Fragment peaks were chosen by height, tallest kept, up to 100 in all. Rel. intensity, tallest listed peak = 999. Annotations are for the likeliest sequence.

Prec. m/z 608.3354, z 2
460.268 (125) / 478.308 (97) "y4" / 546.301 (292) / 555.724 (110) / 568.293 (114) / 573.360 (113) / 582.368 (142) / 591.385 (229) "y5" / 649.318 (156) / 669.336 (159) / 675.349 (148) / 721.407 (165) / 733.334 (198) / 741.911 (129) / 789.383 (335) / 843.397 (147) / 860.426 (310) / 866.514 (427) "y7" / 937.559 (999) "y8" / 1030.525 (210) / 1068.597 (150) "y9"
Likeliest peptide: FMAFQLLAFK
Estimated probability: 0.99
Other contenders: none
Molecular formula: C61H90N12O12S
Theoretical neutral mass: 1214.6522 Da
Error: +3.3 ppm
Share of listed intensity explained: 40%
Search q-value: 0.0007
Observed mass: 1214.656 Da
Order not shown by the fragments: F4-Q5, L7-K10

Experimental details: Source organism: Arabidopsis thaliana. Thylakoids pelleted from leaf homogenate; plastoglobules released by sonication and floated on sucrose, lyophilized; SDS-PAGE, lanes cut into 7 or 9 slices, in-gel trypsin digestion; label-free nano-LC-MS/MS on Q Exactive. Experimental condition: strain: Col-0; time: 2.5 weeks growth; medium: soil, 16 hour photoperiod. The enzyme used for digestion was trypsin. MS/MS acquired on Q Exactive.